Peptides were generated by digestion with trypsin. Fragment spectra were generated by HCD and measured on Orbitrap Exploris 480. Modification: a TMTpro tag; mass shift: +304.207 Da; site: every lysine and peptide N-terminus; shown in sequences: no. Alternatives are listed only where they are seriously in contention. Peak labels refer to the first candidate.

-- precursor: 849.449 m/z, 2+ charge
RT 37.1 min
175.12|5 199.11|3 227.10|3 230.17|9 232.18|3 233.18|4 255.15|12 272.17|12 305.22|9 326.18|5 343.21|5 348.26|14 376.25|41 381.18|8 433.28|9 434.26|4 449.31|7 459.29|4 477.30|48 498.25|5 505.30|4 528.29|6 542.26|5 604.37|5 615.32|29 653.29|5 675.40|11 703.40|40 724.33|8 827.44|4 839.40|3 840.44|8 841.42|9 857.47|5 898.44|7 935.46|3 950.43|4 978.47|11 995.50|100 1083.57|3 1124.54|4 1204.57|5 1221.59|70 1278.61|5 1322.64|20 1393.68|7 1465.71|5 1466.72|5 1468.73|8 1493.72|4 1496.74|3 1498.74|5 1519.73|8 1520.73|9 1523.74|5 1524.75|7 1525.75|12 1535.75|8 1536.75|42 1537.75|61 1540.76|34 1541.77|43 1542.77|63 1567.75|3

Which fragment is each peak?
{"995.50": "y10", "1221.59": "y12", "477.30": "b2", "376.25": "b1", "703.40": "b4", "615.32": "y6", "1322.64": "y13", "348.26": "a1", "255.15": "y2-NH3", "272.17": "y2", "675.40": "a4", "978.47": "y10-NH3", "841.42": "y8", "305.22": "whole tag", "840.44": "parent-H2O++", "381.18": "int. PEPG", "449.31": "a2", "898.44": "y9", "528.29": "y5", "857.47": "b6", "498.25": "y10++", "326.18": "y3-NH3", "1204.57": "y12-NH3", "175.12": "y1", "343.21": "y3", "1124.54": "y11", "459.29": "b2-H2O", "227.10": "int. PE", "199.11": "int. TP", "1083.57": "b8"}

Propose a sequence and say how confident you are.
ATPEPGPESGQAPR, 0.99

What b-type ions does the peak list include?
b1, b2, b4, b6 and b8.